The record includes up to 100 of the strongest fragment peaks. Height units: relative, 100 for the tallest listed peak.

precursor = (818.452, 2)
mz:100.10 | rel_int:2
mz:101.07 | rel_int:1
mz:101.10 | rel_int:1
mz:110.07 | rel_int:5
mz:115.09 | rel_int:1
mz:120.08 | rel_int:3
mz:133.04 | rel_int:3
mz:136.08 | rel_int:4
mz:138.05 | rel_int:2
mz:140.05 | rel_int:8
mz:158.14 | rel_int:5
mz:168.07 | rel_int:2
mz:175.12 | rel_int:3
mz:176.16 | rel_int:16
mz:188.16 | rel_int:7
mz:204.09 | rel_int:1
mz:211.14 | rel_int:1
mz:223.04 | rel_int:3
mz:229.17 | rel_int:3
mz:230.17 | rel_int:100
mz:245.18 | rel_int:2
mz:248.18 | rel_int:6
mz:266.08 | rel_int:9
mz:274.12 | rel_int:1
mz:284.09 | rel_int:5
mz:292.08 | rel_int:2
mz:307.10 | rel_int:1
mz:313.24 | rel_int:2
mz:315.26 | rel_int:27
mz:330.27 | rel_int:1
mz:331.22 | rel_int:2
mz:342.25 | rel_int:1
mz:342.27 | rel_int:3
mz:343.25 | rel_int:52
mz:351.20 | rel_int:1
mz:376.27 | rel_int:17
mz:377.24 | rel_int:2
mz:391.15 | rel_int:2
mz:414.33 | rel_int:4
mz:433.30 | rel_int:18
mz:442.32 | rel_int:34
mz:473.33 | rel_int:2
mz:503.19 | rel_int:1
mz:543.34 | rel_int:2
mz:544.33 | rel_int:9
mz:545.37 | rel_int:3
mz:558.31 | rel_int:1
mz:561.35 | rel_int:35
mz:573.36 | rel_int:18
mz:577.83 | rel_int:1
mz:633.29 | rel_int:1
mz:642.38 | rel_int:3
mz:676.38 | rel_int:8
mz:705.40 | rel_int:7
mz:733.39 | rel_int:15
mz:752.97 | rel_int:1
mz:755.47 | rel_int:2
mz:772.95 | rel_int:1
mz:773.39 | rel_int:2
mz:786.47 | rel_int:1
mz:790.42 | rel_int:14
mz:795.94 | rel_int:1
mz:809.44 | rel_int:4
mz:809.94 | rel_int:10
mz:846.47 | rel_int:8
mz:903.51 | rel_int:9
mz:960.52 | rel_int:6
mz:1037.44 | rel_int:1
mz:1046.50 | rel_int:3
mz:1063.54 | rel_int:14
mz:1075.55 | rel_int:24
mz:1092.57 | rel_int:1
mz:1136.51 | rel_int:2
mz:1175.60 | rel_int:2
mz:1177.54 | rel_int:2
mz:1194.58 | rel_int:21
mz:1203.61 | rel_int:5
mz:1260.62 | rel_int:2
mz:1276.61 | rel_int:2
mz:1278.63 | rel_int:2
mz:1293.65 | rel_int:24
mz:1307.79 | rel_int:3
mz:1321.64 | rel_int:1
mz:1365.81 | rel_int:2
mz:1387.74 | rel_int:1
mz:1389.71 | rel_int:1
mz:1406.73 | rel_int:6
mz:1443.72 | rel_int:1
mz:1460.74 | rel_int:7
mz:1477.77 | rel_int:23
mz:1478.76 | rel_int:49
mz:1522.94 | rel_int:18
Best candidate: [TMT6plex]-IVMC[Carbamidomethyl]LNDQGK[TMT6plex], 99%
Calculated monoisotopic mass: 1634.8890 Da
Intensity explained: 68%
Backbone bonds with an ion: 9 of 9
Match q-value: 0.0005
Measured neutral mass: 1634.889 Da
Fragment assignments: cleaved tag = 230.17 | b1 = 343.25 | y3 = 561.35 | b2 = 442.32 | a1 = 315.26 | b7 = 1075.55 | y9 = 1293.65 | y8 = 1194.58 | b3 = 573.36 | y2 = 433.30 | y1 = 376.27 | b4 = 733.39 | y5 = 790.42 | y7 = 1063.54 | precursor-NH3 2+ = 809.94 | y6 = 903.51 | y3-NH3 = 544.33 | b5 = 846.47 | y4 = 676.38 | a4 = 705.40 | b6 = 960.52 | b8 = 1203.61 | a2 = 414.33 | precursor-H2O 2+ = 809.44 | immonium C(cam) = 133.04 | a3 = 545.37 | y7-NH3 = 1046.50 | b9 = 1260.62 | int(VMC[Carbamidomethyl]) = 391.15 | y3-H2O = 543.34 | y5-NH3 = 773.39 | y9-NH3 = 1276.61 | int(MC[Carbamidomethyl]) = 292.08 | y8-NH3 = 1177.54 | a8 = 1175.60 | immonium Q = 101.07 | int(C[Carbamidomethyl]L) = 274.12 | int(C[Carbamidomethyl]LND) = 503.19

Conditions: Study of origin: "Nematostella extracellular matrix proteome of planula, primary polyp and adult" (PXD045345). Species sampled: Nematostella vectensis. Conditions of this sample: material: decellularized mesoglea (extracellular matrix). Protein cleavage by trypsin. Data acquired on Q Exactive.